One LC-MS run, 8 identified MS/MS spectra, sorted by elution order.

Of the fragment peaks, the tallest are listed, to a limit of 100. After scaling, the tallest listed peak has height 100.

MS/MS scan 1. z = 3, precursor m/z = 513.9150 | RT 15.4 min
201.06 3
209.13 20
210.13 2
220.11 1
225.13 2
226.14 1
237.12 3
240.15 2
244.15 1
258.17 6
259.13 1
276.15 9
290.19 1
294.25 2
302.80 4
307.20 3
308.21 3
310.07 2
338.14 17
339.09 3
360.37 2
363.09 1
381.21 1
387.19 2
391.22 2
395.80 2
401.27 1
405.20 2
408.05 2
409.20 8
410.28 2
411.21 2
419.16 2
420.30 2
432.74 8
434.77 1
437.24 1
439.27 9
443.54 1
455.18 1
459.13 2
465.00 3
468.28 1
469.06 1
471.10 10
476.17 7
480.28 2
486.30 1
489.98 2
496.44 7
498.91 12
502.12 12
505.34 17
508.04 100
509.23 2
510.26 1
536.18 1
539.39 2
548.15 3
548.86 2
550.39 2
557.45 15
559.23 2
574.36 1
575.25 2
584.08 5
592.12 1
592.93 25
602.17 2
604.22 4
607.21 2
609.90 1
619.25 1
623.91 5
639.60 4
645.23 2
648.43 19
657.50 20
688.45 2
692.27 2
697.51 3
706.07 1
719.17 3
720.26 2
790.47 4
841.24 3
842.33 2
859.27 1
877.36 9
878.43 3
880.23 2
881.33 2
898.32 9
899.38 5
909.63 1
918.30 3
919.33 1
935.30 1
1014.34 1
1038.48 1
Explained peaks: y2 +EK = 276.15; y4 +AE = 476.17; y5 +K = 604.22; y5++ = 302.80; y6 +D = 719.17; y7 +A = 790.47; y8 +S = 877.36; y8++ = 439.27; y10++ +VH = 557.45; y11++ +A = 592.93; y12++ +E = 657.50; y13+++ +P = 471.10; b8++ = 411.21; y9-H2O++ = 498.91; y12-H2O++ = 648.43; b2-H2O = 209.13; b3-H2O = 338.14; b4-H2O = 409.20; b9-H2O = 918.30; b4-H2O 13C = 410.28; y8 13C = 878.43; b9-H2O 13C = 919.33
Sequences that fit:
1. EPEAVHSADKAEEK (0.99)

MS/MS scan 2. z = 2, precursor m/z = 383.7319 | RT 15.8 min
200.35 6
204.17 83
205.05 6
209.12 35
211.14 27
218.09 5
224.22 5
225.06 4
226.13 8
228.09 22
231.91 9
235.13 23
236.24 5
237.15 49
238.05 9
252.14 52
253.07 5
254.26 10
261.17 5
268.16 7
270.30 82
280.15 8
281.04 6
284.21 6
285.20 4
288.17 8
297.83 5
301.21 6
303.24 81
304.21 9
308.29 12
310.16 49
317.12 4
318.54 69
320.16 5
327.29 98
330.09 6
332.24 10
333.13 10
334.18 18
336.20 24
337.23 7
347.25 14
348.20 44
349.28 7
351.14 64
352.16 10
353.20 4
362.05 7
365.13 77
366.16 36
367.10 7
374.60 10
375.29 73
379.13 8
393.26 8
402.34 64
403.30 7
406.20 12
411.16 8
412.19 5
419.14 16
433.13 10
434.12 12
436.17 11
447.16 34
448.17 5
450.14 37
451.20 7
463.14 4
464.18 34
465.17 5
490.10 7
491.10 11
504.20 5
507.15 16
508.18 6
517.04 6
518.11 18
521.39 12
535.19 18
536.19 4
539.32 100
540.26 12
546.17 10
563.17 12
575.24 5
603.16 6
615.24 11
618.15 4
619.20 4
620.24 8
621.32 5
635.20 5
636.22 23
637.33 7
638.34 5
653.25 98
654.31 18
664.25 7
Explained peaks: y2 +GK = 204.17; y3 +V = 303.24; y4 +V = 402.34; y5 +H = 539.32; y5++ = 270.30; y6 +N = 653.25; y6++ = 327.29; b2 +IN = 228.09; b3 +H = 365.13; b4 +V = 464.18; b5 +V = 563.17; b6 +G = 620.24; b2-NH3 = 211.14; b3-H2O = 347.25; precursor-H2O++ = 374.60; y4 13C = 403.30; b4 13C = 465.17; y5 13C = 540.26; y6 13C = 654.31
Sequences that fit:
1. INHVVGK (0.99)

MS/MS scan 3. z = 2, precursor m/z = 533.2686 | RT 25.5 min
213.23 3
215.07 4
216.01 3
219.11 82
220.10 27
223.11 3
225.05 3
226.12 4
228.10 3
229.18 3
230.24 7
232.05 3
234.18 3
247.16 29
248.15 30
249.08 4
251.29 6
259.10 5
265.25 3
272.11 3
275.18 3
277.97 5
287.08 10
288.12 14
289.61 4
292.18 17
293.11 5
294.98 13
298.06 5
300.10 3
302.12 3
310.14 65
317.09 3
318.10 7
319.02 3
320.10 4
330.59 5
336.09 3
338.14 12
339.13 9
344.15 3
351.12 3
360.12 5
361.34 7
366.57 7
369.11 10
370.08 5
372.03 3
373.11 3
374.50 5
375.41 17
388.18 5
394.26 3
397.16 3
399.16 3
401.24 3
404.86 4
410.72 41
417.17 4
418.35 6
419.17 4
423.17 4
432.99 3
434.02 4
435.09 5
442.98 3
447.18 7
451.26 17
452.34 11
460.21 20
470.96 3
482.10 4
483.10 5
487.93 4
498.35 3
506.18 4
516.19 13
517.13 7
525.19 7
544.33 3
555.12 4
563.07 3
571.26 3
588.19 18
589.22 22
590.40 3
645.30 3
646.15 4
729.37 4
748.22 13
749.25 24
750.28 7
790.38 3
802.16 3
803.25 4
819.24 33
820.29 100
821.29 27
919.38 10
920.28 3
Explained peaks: y2 +YR = 338.14; y3 +L = 451.26; y4 +H = 588.19; y4++ = 294.98; y5 +C[+57.0215] = 748.22; y6 +A = 819.24; b2 +FV = 247.16; b3 +A = 318.10; b3-H2O = 300.10; a2 = 219.11; b4-H2O or y7++ = 460.21
Sequences that fit:
1. FVAC[+57.0215]HLYR (0.99)

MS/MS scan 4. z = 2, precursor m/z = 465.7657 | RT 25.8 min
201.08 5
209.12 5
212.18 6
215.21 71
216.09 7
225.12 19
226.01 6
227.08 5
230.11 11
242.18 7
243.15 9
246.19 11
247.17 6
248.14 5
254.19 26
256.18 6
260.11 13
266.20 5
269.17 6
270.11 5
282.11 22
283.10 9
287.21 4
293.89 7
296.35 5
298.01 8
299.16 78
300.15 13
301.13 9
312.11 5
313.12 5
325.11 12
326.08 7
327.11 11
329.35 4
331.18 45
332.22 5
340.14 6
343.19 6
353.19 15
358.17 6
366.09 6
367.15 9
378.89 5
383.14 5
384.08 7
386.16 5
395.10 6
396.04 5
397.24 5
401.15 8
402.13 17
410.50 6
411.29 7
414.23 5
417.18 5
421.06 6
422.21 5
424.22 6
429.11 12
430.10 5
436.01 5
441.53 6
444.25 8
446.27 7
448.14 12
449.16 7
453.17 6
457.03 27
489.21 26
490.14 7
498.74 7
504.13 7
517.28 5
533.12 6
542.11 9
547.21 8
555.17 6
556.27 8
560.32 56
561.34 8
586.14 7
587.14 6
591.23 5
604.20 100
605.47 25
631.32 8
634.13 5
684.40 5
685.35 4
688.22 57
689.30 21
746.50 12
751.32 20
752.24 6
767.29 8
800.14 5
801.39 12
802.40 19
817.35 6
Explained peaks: y2 +LK = 260.11; y3 +A = 331.18; y4 +A = 402.13; y5 +S = 489.21; y6 +A = 560.32; y7 +A = 631.32; y8 +G = 688.22; y9 +I = 801.39; b2 +EI = 243.15; y3-H2O = 313.12; b2-H2O = 225.12; b3-H2O = 282.11; b4-H2O = 353.19; b5-H2O = 424.22; a2 = 215.21; y5 13C = 490.14; y6 13C = 561.34; y8 13C = 689.30
Sequences that fit:
1. EIGAASAALK (0.99)

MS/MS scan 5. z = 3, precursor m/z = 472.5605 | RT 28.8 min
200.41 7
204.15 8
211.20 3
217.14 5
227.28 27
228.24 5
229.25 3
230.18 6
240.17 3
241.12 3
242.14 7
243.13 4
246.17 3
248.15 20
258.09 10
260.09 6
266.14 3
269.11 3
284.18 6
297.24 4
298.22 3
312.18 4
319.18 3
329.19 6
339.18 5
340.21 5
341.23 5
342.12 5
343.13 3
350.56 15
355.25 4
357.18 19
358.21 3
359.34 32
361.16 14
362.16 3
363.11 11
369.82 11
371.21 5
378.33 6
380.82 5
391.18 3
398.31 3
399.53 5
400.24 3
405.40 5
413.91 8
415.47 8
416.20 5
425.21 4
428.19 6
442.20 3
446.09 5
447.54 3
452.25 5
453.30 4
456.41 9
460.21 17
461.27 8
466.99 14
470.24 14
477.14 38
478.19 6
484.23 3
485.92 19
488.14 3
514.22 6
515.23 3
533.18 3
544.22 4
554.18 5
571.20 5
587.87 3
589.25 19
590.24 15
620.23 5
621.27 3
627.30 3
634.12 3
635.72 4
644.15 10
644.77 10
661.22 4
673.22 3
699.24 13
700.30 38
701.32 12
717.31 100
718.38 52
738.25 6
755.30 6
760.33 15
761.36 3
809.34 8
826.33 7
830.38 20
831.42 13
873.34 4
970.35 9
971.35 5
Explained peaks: y2 +HK = 284.18; y4 +EM = 544.22; y5 +E = 673.22; y6 +S = 760.33; y7 +L = 873.34; y8 +P = 970.35; y8++ = 485.92; b2 +MQ = 260.09; y6 13C = 761.36; y8 13C = 971.35
Sequences that fit:
1. MQSVPLSEEMHK (0.90)

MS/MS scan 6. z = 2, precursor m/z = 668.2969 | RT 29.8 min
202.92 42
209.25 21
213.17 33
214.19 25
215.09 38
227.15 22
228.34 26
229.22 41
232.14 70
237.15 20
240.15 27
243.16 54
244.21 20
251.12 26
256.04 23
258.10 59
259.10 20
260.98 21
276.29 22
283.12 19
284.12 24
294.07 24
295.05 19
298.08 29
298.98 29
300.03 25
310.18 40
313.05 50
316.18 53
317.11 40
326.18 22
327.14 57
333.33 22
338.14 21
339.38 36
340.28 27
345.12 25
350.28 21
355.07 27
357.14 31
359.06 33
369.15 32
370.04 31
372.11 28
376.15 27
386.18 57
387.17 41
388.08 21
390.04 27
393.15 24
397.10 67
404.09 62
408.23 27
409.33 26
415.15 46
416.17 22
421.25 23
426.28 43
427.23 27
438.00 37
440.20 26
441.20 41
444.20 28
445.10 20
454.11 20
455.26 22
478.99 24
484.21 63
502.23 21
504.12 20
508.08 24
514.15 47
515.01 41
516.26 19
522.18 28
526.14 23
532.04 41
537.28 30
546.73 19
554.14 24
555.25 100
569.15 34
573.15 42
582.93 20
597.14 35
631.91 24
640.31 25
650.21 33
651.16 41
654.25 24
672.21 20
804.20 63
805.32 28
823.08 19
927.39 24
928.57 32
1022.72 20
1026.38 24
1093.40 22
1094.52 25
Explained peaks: y2 +VN = 232.14; y4 +SA = 390.04; y8 = 804.20; b2 +DS = 202.92; b4 +NS = 404.09; b5 +Q = 532.04; y4-H2O = 372.11; b5-H2O = 514.15; a4 = 376.15; a5 = 504.12; y8 13C = 805.32
Sequences that fit:
1. DSNSQPMSVSAVN (0.98)

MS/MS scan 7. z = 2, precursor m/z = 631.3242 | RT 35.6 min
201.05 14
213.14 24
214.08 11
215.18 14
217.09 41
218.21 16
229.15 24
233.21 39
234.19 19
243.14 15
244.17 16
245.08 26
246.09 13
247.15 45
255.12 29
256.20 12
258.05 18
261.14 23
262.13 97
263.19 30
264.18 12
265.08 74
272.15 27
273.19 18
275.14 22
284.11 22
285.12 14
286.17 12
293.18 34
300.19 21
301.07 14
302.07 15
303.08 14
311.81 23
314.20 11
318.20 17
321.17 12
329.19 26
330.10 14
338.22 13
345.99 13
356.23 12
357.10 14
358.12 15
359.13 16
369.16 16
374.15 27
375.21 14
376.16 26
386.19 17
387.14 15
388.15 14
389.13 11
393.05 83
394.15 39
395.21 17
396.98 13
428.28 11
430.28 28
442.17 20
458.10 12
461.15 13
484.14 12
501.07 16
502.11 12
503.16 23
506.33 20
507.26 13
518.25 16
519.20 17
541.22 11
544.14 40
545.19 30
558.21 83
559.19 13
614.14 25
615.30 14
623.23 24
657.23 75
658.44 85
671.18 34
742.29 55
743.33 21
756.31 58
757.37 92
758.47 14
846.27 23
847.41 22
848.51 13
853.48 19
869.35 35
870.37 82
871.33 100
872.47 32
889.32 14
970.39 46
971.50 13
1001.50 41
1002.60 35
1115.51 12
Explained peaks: y2 +PR = 272.15; y5 +NGT = 544.14; y6 +I = 657.23; y6++ = 329.19; y7 +V = 756.31; y8 +L = 869.35; y10++ +NM = 558.21; b3 +M[+15.9949]NM = 393.05; b8 = 889.32; b8-H2O = 871.33; b8-H2O 13C = 872.47
Sequences that fit:
1. M[+15.9949]NMLVINGTPR (0.90)
2. MNM[+15.9949]LVINGTPR (0.05)
The fragments leave the site open.

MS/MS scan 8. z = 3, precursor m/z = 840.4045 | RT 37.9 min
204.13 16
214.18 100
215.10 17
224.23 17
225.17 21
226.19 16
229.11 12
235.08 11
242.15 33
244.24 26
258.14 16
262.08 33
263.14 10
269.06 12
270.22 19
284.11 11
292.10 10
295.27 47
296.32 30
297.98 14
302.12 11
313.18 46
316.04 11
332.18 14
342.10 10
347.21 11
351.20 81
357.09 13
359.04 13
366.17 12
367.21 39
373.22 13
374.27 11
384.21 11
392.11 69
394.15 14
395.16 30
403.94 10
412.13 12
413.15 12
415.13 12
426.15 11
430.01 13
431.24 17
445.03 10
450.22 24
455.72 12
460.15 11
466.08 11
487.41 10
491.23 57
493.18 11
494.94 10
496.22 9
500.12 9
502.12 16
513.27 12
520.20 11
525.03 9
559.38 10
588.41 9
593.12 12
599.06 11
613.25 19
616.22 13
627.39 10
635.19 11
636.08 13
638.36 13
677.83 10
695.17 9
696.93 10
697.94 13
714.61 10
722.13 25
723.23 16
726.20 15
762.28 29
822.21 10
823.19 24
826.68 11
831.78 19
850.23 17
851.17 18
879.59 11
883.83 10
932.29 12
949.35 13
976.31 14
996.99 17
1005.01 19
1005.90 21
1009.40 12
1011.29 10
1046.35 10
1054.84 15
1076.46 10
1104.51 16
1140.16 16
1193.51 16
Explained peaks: y2 +DK = 262.08; y4 +EE = 520.20; y5 +D = 635.19; y6 +S = 722.13; y7 +K = 850.23; y8 +V = 949.35; y10 +DE = 1193.51; y18++ = 1005.01; b2 +QI = 242.15; b3 +A = 313.18; b4 +V = 412.13; b3-H2O = 295.27; a2 = 214.18
Sequences that fit:
1. QIAVVNEDTGVLSDEVKSDEEDK (0.99)

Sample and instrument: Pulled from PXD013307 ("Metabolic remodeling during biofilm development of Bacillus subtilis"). Derived from Bacillus subtilis subsp. subtilis NCIB 3610 = ATCC 6051 = DSM 10. Sample conditions: strain: NCIB 3610; material: pellicle biofilm cells; time: 32 h. Protease for the digest: trypsin. Precursor fragmentation: HCD. Fragment m/z values are accurate only to about 0.5.